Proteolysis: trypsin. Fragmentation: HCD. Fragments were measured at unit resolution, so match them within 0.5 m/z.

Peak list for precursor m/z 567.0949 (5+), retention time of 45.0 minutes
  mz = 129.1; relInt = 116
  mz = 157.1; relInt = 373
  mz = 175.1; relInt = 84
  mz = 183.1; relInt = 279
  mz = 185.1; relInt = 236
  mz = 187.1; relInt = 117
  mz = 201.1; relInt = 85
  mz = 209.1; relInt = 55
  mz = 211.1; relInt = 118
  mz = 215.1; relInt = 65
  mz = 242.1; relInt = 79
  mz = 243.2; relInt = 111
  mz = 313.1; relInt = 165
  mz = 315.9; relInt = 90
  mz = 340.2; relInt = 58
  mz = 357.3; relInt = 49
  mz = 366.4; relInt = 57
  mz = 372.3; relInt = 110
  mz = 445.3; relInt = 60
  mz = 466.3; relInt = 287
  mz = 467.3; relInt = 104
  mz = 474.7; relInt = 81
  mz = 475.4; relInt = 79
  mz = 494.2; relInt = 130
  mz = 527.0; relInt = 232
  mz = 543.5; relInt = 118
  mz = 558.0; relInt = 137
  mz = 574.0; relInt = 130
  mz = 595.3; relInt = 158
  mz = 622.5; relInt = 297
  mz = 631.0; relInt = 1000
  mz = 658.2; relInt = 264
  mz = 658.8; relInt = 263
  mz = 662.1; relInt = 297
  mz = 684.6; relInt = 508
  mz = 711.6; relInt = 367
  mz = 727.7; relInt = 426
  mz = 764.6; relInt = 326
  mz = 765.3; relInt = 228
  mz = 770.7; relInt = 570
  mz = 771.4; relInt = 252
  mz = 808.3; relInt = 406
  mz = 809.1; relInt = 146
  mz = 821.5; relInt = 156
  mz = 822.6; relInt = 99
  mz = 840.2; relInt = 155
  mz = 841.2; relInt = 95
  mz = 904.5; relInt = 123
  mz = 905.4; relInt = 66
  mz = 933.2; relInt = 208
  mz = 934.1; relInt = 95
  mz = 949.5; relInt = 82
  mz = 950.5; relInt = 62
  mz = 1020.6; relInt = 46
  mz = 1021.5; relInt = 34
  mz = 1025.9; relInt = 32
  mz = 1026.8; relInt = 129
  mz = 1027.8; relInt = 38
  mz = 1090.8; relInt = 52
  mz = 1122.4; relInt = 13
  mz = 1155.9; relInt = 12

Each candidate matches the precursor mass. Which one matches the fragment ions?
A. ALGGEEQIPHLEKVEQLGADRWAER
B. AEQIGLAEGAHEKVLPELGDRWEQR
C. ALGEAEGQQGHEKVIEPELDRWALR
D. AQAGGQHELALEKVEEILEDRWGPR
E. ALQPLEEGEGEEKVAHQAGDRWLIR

E: ALQPLEEGEGEEKVAHQAGDRWLIR. b and y ions matched in the spectrum: 3 for A, 7 for B, 7 for C, 6 for D and 21 for E.

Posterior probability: 0.99
Explained peaks: 175.1 y(1), 201.1 y(3)²⁺, 372.3 y(5)²⁺, 558.0 y(9)²⁺, 662.1 y(11)²⁺, 711.6 y(12)²⁺, 474.7 y(12)³⁺, 840.2 y(14)²⁺, 904.5 y(15)²⁺, 933.2 y(16)²⁺, 622.5 y(16)³⁺, 1025.9 y(18)²⁺, 684.6 y(18)³⁺, 1090.8 y(19)²⁺, 727.7 y(19)³⁺, 770.7 y(20)³⁺, 808.3 y(21)³⁺, 185.1 b(2), 313.1 b(3), 658.8 b(19)³⁺, 821.5 b(8)-NH3, 949.5 b(9)-H2O, 157.1 a(2) or y(1)-H2O, 822.6 b(8)-NH3+i